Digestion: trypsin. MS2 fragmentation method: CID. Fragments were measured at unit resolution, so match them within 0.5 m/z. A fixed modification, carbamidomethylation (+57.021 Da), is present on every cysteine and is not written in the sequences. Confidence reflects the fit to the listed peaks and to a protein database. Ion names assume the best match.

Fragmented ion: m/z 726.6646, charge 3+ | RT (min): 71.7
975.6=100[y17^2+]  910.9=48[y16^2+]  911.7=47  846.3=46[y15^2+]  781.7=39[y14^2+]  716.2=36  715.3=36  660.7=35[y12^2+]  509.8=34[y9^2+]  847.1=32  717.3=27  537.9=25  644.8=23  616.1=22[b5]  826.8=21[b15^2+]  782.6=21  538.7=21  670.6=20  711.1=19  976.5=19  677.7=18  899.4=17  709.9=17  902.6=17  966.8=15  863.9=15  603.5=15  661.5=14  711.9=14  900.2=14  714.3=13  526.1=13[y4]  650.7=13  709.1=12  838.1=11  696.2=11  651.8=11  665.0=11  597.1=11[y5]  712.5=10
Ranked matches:
* DLEEEIENMGGHLNAYTSR	firm, 99%
Modified residues: none
Formula: C90H140N26O35S
Precursor mass error: +1.1 ppm
Backbone bonds with an ion: 8 of 18
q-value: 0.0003
Observed mass: 2176.972 Da
Residues the ladder does not order: D1-L2, I6-E7, N8-G10, G11-N14, Y16-R19